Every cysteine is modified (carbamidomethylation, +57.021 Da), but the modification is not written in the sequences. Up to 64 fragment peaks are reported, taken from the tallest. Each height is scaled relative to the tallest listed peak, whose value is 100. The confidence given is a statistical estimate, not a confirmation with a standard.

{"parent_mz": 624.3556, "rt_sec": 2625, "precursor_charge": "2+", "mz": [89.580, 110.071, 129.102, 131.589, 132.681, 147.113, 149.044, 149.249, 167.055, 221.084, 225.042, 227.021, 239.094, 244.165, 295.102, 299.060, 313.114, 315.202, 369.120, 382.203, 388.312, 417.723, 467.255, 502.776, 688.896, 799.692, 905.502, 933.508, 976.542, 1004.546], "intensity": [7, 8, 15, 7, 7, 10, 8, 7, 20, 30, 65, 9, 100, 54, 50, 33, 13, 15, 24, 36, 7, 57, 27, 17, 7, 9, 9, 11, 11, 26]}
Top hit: QRMPIHAVAPK
How sure: confident, 99%
Share of listed intensity explained: 41%; Bond coverage: 5 of 10
Explained peaks: {"417.723": "b7++", "244.165": "y2", "382.203": "b6++", "467.255": "b8++", "1004.546": "b9", "502.776": "b9++", "129.102": "y1-H2O", "315.202": "y3", "933.508": "b8", "976.542": "a9", "147.113": "y1", "110.071": "H immonium"}

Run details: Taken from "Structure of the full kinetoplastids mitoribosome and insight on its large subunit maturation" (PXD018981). The study's record names Leishmania tarentolae and Trypanosoma cruzi cruzi. Cryo-EM study of mitoribosomes purified from the kinetoplastid parasites Leishmania tarentolae and Trypanosoma cruzi. Proteomics of the purified mitoribosome samples identifies their protein composition. The two species are analysed separately, without a treatment comparison. Digestion: trypsin. Instrument used: Q Exactive.